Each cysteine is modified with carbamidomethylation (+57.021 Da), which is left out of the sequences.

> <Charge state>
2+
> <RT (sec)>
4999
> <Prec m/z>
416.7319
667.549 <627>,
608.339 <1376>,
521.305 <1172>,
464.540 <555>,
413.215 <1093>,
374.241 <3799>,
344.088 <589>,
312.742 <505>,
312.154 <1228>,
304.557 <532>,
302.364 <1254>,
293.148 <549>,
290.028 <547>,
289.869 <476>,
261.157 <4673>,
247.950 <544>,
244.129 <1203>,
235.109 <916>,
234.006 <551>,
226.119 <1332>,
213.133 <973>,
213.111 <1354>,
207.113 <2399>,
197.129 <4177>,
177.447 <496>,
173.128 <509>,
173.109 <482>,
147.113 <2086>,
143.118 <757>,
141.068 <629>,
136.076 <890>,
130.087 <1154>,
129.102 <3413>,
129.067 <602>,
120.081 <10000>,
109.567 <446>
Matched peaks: imm(F) = 120.081 | y1-H2O = 129.102 | y1-NH3 = 130.087 | y1 = 147.113 | a2 = 197.129 | b2-H2O = 207.113 | internal SF = 235.109 | y2-NH3 = 244.129 | y2 = 261.157 | b3 = 312.154 | y3 = 374.241 | y4 = 521.305 | y5 = 608.339
Hits:
- (pyro)-QLSFINK - 0.99
Modified residues: cyclisation to pyroglutamate on the N-terminus | Molecular formula: C39H61N9O11 | Mass error: +0.2 ppm | Organism: Saccharomyces cerevisiae | Observed mass: 831.449 Da | Order not shown by the fragments: Q1-L2

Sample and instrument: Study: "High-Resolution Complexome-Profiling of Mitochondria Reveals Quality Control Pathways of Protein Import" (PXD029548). The analysed material came from Saccharomyces cerevisiae. Conditions of this sample: material: isolated mitochondria; extract: digitonin-solubilised protein complexes, blue native gel slice; fraction: gel slice 113. The protease here was trypsin. Source instrument: Orbitrap Exploris 480.